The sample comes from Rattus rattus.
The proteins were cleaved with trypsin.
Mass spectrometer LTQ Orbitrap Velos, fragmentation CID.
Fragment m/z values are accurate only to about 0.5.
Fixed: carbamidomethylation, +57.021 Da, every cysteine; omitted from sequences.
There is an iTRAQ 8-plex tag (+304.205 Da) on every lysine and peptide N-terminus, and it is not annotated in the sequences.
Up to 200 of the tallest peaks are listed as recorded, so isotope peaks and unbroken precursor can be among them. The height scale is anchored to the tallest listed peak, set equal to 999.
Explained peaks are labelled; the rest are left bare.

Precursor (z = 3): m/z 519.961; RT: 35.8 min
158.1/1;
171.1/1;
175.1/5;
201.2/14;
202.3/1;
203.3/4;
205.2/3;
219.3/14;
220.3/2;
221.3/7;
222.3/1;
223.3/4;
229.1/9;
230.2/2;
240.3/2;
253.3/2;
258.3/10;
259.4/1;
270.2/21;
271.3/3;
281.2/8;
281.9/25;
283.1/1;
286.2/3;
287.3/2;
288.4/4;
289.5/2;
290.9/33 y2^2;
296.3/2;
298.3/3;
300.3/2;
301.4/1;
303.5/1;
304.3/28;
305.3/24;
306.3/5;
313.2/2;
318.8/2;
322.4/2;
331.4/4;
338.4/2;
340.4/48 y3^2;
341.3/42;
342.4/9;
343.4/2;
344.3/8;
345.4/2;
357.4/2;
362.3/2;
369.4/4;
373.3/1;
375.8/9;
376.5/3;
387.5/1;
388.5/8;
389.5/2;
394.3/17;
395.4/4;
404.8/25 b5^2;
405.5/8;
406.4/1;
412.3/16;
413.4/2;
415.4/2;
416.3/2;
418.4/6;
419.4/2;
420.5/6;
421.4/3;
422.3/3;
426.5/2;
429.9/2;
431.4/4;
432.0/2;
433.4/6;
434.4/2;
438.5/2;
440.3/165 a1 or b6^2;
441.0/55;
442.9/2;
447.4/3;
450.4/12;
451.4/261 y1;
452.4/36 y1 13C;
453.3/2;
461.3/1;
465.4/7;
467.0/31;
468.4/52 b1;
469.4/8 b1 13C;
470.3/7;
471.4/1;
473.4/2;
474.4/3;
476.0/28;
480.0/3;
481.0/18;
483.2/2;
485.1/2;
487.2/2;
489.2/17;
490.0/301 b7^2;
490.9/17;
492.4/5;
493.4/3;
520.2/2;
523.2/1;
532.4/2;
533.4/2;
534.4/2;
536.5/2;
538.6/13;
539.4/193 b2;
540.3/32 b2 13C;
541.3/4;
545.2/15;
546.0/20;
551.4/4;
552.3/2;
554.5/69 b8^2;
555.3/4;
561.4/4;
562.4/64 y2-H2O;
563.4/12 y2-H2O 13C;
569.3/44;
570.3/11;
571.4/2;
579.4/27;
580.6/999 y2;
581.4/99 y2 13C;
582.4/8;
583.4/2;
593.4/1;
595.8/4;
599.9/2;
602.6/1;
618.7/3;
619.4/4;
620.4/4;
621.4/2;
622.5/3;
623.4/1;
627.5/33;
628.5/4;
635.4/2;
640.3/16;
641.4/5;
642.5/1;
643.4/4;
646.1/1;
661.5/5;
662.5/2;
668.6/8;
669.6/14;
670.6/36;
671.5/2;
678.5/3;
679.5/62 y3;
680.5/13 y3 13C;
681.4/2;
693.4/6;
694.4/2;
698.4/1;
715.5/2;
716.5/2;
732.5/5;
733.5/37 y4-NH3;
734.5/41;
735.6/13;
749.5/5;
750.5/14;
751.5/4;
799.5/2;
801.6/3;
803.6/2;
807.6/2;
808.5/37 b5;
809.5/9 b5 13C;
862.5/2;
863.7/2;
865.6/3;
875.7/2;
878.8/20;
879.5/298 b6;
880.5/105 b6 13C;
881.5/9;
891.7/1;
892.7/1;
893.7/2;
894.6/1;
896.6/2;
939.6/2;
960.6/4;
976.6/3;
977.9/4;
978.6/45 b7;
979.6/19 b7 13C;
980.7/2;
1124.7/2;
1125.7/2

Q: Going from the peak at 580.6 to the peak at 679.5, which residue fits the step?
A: The difference is 98.9, which corresponds to valine (V), residue mass 99.1.

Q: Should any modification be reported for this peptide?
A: No, nothing to report.

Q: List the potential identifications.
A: YAPGDAVEK, 0.99

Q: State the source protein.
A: RNA cytidine acetyltransferase (Nat10, A6HNS0, Rattus norvegicus), residues 471 to 479.

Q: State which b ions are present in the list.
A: b1, b2, b5, b6, b7 and b8.

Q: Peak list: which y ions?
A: y1, y2 and y3.

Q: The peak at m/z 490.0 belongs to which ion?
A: For m/z 490.0, the assignment is b7^2: the first 7 residues (YAPGDAV), charge 2+.